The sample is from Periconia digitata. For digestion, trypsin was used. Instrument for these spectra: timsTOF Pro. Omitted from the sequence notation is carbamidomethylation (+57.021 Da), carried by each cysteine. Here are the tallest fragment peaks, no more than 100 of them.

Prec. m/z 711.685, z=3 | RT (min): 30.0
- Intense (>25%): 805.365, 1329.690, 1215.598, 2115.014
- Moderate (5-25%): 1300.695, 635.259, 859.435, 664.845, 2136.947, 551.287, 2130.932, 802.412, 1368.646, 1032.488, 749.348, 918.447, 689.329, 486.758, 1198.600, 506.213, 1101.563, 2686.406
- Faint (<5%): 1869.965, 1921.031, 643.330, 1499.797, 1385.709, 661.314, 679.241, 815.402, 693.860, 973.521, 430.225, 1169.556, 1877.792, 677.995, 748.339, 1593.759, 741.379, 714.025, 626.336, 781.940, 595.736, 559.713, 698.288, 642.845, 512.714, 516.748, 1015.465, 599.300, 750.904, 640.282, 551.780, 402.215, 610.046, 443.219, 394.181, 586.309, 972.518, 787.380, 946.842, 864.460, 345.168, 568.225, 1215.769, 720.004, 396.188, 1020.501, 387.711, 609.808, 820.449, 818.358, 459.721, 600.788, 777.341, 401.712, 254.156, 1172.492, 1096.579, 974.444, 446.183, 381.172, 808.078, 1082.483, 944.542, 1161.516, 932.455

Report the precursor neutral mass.
2132.033 Da, found by subtracting 1.00728 from the m/z and multiplying the difference by 3.

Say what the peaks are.
mz,ion
805.365,y7
1215.598,b11
635.259,y5
859.435,b8
664.845,b12^2+
551.287,b10^2+
802.412,b7
1032.488,y9
918.447,y8
689.329,b6
486.758,b9^2+
506.213,y4
1101.563,b10
1385.709,b13
430.225,b8^2+
748.339,y6
741.379,b14-NH3^2+
516.748,y9^2+
1015.465,y9-NH3
599.300,b11-H2O^2+
394.181,y7-H2O^2+
972.518,b9
345.168,b6^2+
459.721,y8^2+
401.712,b7^2+
254.156,b2
1161.516,y10

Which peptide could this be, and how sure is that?
RPYTNGLGLENIGLETDDR 0.99

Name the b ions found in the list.
b2, b6, b7, b8, b9, b10, b11, b12 and b13.

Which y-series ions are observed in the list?
y4, y5, y6, y7, y8, y9 and y10.

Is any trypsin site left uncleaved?
None.

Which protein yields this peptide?
Dihydrolipoyl dehydrogenase (PDIGIT_LOCUS8031, A0A9W4XRK9), residues 318 to 336.